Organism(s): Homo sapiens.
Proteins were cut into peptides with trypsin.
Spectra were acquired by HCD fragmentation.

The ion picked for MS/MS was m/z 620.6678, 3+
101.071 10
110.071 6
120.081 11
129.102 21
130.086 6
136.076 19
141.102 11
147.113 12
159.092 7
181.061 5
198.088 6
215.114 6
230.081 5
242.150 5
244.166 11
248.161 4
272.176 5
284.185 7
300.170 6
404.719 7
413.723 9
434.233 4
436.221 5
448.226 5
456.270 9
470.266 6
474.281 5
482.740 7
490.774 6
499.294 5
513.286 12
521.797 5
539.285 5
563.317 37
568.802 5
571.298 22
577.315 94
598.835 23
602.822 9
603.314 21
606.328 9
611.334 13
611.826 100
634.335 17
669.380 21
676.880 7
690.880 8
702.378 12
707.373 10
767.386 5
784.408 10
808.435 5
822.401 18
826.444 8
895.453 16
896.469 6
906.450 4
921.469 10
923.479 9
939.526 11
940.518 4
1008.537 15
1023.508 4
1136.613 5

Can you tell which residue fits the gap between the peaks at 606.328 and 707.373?
A gap of 101.045 fits threonine (T), residue mass 101.048.

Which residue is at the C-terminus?
Residue: lysine (K).

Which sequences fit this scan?
PQERTLTLVDTGIGMTK
Probability: 0.99
Next best: n/a

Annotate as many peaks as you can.
147.113: y_1; 248.161: y_2; 436.221: y_4; 606.328: y_6; 707.373: y_7; 822.401: y_8; 921.469: y_9; 826.444: b_7; 413.723: b_7^2; 939.526: b_8; 470.266: b_8^2; 577.315: b_10^2; 129.102: y_1-18; 130.086: y_1-17; 808.435: b_7-18; 404.719: b_7-18^2; 568.802: b_10-17^2; 101.071: immonium Q

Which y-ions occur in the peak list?
y1, y2, y4, y6, y7, y8 and y9.

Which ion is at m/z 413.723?
The peak at m/z 413.723 is b_7^2: the first 7 residues (PQERTLT), charge 2+.